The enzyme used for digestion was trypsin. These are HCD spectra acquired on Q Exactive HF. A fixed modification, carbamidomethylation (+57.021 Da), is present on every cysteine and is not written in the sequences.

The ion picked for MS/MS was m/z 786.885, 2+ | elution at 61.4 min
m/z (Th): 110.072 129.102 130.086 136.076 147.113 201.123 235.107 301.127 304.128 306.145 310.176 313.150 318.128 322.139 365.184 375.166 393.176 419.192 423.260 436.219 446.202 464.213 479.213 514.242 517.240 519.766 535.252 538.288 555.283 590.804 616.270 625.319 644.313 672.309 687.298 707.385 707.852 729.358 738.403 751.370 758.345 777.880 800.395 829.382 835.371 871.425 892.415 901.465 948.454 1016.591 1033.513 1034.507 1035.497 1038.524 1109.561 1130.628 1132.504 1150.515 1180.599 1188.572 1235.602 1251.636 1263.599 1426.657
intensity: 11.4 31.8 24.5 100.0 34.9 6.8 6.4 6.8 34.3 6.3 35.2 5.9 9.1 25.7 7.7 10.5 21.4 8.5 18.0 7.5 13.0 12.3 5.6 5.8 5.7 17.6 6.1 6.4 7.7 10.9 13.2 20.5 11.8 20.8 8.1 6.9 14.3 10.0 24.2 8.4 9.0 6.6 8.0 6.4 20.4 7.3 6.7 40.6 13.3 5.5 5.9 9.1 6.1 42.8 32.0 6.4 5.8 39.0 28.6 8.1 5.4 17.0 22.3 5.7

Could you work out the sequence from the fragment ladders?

The precursor's neutral mass is 1571.755 Da, given m/z 786.885 and charge 2+.

Starting from water plus a proton (19.018), the y series reads from the C-terminus:
y1 147.113: +128.095 = K
y2 310.176: +163.063 = Y
y3 423.260: +113.084 = L/I
y4 538.288: +115.028 = D
y5 625.319: +87.031 = S
y6 738.403: +113.084 = L/I
y7 901.465: +163.062 = Y
y8 1038.524: +137.059 = H
y9 1109.561: +71.037 = A
y10 1180.599: +71.038 = A
y11 1251.636: +71.037 = A
From: last y ion; to: whole peptide (MH+); difference: 321.13 = an unread stretch

b ladder from the N-terminus, baseline proton = 1.007:
b(n) 322.139: +321.132 = an unread stretch
b(n) 393.176: +71.037 = A
b(n) 464.213: +71.037 = A
b(n) 535.252: +71.039 = A
b(n) 672.309: +137.057 = H
b(n) 835.371: +163.062 = Y
b(n) 948.454: +113.083 = L/I
b(n) 1035.497: +87.043 = S
b(n) 1150.515: +115.018 = D
b(n) 1263.599: +113.084 = L/I
b(n) 1426.657: +163.058 = Y
The whole peptide (MH+ - H2O) lies 128.10 above the last b ion, matching K

Together the steps give [gap 321.132]AAAHYLSDLYK, with each open stretch written as its mass. L is written for L/I.

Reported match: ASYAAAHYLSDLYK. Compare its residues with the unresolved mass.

ASY weighs 321.132, for the gap of 321.132.
Its calculated mass is 1571.762 Da, and the precursor gives 1571.755.

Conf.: very strong
Labelled peaks: 110.072 -> immonium H, 129.102 -> y(1)-H2O, 130.086 -> y(1)-NH3, 136.076 -> immonium Y, 147.113 -> y(1), 201.123 -> int. LS, 235.107 -> int. YA, 301.127 -> int. HY, 304.128 -> b(3)-H2O, 306.145 -> int. YAA, 310.176 -> y(2), 322.139 -> b(3), 365.184 -> a(4), 375.166 -> b(4)-H2O, 393.176 -> b(4), 423.260 -> y(3), 436.219 -> a(5), 446.202 -> b(5)-H2O, 464.213 -> b(5), 479.213 -> int. YLSD, 517.240 -> b(6)-H2O, 519.766 -> y(8)^2, 535.252 -> b(6), 538.288 -> y(4), 555.283 -> y(9)^2, 590.804 -> y(10)^2, 625.319 -> y(5), 644.313 -> a(7), 672.309 -> b(7), 707.852 -> y(12)^2, 738.403 -> y(6), 751.370 -> y(13)^2, 777.880 -> precursor-H2O^2, 835.371 -> b(8), 901.465 -> y(7), 948.454 -> b(9), 1035.497 -> b(10), 1038.524 -> y(8), 1109.561 -> y(9), 1132.504 -> b(11)-H2O, 1150.515 -> b(11), 1180.599 -> y(10), 1235.602 -> a(12), 1251.636 -> y(11), 1263.599 -> b(12), 1426.657 -> b(13)